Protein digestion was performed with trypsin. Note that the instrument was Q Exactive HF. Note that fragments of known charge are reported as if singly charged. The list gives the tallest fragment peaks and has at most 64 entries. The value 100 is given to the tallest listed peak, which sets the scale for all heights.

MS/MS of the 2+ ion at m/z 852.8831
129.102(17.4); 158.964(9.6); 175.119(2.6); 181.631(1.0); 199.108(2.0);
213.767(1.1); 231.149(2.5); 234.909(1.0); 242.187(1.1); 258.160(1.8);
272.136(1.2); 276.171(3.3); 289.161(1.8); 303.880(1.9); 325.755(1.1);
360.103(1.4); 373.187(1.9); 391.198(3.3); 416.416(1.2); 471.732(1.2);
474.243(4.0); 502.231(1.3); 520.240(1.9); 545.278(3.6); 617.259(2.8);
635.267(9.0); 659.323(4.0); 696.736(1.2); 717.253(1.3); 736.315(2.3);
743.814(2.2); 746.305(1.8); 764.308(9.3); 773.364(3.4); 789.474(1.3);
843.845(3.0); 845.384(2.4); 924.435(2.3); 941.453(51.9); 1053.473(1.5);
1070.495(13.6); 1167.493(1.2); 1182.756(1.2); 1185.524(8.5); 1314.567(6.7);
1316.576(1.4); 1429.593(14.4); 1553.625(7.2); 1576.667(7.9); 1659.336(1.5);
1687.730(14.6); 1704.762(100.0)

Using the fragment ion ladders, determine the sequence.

Precursor neutral mass is 1703.752 Da (m/z 852.8831, charge state 2+).

y ions read from the C-terminal end; the starting point is water plus a proton (19.018):
y1 175.119: +156.101 = R
y2 289.161: +114.042 = N
y4 474.243: +185.082 = a gap that may be A + N, or G + Q (this step gives no order)
y5 545.278: +71.035 = A
y6 659.323: +114.045 = N
y7 773.364: +114.041 = N
y9 941.453: +168.089 = a gap that may be A + P (this step gives no order)
y10 1070.495: +129.042 = E
y11 1185.524: +115.029 = D
y12 1314.567: +129.043 = E
y13 1429.593: +115.026 = D
y14 1576.667: +147.074 = F
The gap from the last y ion to the whole peptide (MH+) is 128.09, which corresponds to K

The b series goes from the N-terminus, and its starting value is a proton (1.007):
b2 276.171: +275.164 = a gap that may be F + K (this step gives no order)
b3 391.198: +115.027 = D
b4 520.240: +129.042 = E
b5 635.267: +115.027 = D
b6 764.308: +129.041 = E

Partial sequence: KFDEDE(168.089 Da)NNA(185.082 Da)NR.

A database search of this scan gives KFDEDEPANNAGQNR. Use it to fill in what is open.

PA accounts for the 168.089 gap (calc. 168.090).
GQ accounts for the 185.082 gap (calc. 185.080).
Its calculated mass is 1703.750 Da, and the precursor gives 1703.752.

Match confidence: confident, 99%
Assignments:
175.12 → y(1) +R
289.16 → y(2) +N
474.24 → y(4) +GQ
545.28 → y(5) +A
659.32 → y(6) +N
773.36 → y(7) +N
941.45 → y(9) +PA
1070.50 → y(10) +E
1185.52 → y(11) +D
1314.57 → y(12) +E
1429.59 → y(13) +D
1576.67 → y(14) +F
276.17 → b(2) +KF
391.20 → b(3) +D
520.24 → b(4) +E
635.27 → b(5) +D
764.31 → b(6) +E
272.14 → y(2)-NH3
924.44 → y(9)-NH3
1053.47 → y(10)-NH3
258.16 → b(2)-H2O
373.19 → b(3)-H2O
502.23 → b(4)-H2O
617.26 → b(5)-H2O
746.31 → b(6)-H2O
736.32 → a(6)
1704.76 → prec
360.10 → int. DED